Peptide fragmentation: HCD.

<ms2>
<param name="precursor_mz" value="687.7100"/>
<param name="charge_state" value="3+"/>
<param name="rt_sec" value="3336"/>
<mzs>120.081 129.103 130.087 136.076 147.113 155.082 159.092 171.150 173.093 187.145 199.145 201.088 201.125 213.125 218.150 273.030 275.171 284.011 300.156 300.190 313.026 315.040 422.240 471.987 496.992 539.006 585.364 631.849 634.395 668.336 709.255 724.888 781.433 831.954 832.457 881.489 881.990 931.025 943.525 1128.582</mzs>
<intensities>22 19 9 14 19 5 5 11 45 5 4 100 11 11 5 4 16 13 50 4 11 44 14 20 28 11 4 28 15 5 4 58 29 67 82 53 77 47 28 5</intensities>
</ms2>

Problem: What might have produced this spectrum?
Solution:
- AEVVTLWYRPPDVLFGAK 0.99

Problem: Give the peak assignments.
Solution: imm F 120.081, y1-H2O 129.103, y1-NH3 130.087, imm Y 136.076, y1 147.113, imm W 159.092, int. VV-CO 171.150, a2 173.093, int. VV 199.145, b2 201.088, y2-NH3 201.125, y2 218.150, y3 275.171, b3 300.156, int. VVT 300.190, y4 422.240, y11++ 631.849, y6 634.395, y12++ 724.888, y13++ 781.433, y14++ 831.954, y14++ 13C 832.457, y15++ 881.489, y15++ 13C 881.990, y16++ 931.025, y9 943.525

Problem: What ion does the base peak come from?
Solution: m/z 201.088 is b2: the first 2 residues (AE), charge 1+.

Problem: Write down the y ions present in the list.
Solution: y1, y2, y3, y4, y6, y9, y11, y12, y13, y14, y15 and y16.

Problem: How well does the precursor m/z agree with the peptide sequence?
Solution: The theoretical m/z is 687.7104, which gives an error of -0.6 ppm.

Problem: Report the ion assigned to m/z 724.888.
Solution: You are looking at y12++ at m/z 724.888, which corresponds to the last 12 residues (WYRPPDVLFGAK), charge 2+.